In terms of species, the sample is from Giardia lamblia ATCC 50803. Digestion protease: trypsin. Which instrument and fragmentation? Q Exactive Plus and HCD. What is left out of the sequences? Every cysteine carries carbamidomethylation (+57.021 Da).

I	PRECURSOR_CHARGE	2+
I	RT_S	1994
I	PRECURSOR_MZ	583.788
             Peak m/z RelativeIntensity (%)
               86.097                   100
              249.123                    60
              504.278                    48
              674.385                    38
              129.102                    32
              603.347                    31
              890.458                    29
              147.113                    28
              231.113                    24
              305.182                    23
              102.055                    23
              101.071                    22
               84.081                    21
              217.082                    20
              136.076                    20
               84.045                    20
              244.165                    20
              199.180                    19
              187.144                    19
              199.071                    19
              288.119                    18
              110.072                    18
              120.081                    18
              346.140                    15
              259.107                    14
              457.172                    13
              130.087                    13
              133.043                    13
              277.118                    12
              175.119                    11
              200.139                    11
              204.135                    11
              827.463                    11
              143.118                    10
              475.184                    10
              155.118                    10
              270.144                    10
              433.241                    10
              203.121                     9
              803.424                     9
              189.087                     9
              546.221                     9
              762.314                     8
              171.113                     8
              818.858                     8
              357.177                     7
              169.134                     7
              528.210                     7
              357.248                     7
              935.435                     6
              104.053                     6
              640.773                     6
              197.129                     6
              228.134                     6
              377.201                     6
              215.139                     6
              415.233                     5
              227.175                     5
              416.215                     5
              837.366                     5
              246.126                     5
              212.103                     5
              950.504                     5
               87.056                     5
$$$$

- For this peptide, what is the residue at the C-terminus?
  K, lysine.

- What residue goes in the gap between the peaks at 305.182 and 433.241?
  Peak-to-peak difference 128.059; matches glutamine (Q), residue mass 128.059.

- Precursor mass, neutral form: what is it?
  The calculation (m/z − 1.00728) × 2 returns 1165.561 Da.

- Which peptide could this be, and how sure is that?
  EFSEAVAQTGK (99%)

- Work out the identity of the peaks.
  a2: 249.123
y5: 504.278
y7: 674.385
y1-H2O: 129.102
y6: 603.347
y9: 890.458
y1: 147.113
y3: 305.182
a1: 102.055
imm Q: 101.071
imm K-NH3: 84.081
SE internal: 217.082
imm E-H2O: 84.045
SE-H2O internal: 199.071
SEA internal: 288.119
imm F: 120.081
b3-H2O: 346.140
b2-H2O: 259.107
y1-NH3: 130.087
b2: 277.118
y2: 204.135
AV-CO internal: 143.118
b4-H2O: 475.184
y4: 433.241
y8: 803.424
SE-CO internal: 189.087
b5-H2O: 546.221
AV internal: 171.113
y4-H2O: 415.233
y4-NH3: 416.215